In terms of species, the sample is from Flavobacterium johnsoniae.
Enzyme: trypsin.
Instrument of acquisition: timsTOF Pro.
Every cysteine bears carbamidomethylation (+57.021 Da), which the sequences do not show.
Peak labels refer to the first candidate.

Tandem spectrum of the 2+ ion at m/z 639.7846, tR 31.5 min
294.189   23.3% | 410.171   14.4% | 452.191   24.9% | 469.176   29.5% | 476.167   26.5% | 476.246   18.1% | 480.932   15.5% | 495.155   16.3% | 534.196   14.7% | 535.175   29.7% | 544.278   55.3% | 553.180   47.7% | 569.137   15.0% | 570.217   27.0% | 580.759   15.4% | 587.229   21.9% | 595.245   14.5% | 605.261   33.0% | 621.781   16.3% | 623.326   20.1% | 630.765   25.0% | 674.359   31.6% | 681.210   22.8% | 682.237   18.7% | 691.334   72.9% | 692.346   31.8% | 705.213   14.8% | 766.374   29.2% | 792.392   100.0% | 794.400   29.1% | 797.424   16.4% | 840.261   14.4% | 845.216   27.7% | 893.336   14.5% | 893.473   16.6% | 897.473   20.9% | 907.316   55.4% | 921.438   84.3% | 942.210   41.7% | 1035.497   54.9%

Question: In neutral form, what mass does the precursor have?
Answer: The m/z less the proton mass (1.00728), all multiplied by 2, is 1277.555 Da.

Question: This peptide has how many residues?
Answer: Peptide length = 10 residues.

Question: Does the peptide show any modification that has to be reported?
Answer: No modification to report.

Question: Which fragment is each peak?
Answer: y4 at 544.278, y5 +F at 691.334, y6 +T at 792.392, y7 +E at 921.438, y8 +N at 1035.497, b4-H2O at 469.176, b5-H2O at 570.217

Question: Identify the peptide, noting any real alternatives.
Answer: ENNETFSYFK (prob. 99%)